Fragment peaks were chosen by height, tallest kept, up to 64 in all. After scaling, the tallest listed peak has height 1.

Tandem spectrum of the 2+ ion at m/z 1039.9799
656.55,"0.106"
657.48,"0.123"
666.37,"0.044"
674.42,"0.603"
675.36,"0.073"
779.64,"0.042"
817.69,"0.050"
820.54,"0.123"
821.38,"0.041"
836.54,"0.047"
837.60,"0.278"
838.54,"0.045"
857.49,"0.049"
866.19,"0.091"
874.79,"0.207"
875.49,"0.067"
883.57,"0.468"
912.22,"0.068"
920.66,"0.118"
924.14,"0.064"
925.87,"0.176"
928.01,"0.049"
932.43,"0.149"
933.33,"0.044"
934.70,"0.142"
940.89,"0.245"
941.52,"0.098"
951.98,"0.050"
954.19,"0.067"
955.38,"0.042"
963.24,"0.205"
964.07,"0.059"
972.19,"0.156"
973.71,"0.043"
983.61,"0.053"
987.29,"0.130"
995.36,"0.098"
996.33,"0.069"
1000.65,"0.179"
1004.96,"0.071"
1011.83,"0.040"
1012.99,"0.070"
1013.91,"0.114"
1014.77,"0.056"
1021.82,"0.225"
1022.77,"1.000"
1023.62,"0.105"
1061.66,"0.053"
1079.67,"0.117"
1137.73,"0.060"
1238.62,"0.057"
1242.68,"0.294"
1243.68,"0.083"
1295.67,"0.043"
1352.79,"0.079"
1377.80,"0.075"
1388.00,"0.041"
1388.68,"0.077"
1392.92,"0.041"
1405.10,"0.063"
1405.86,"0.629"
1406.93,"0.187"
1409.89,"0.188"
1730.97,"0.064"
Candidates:
* VVDNNQGGGTHYYPNNHGK(+8.01): 99%
Mods: a heavy SILAC label on K19
Chemical formula: C82[13C]6H127N27[15N]2O30
Theoretical neutral mass: 2077.9446 Da
Mass error: +0.3 ppm
Matched intensity: 55%
Bonds covered: 12 of 18
Measured neutral mass: 2077.945 Da
Order taken from the database: V1-D3, N4-Q6, P14-N16
Peaks accounted for: y6 674.42, y7 837.60, y8 1000.65, y9 1137.73, y10 1238.62, y11 1295.67, y12 1352.79, y13 1409.89, y16++ 883.57, b11 1079.67, b12 1242.68, b13 1405.86, b16 1730.97, b16++ 866.19, b17++ 934.70, b18++ 963.24, y6-H2O 656.55, y6-NH3 657.48, y7-NH3 820.54, y8-NH3 983.61, y16-H2O++ 874.79, b11-H2O 1061.66, b13-NH3 1388.68, a13 1377.80, y6 M+1 675.36, y7-NH3 M+1 821.38, y7 M+1 838.54, b12 M+1 1243.68, b13 M+1 1406.93

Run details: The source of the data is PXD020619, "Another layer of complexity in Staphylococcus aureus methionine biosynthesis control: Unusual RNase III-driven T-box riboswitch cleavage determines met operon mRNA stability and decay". Taxon: Staphylococcus aureus subsp. aureus str. Newman. Protease for the digest: trypsin. Acquired with CID fragmentation. The fragment scans are low resolution (about ±0.5 m/z).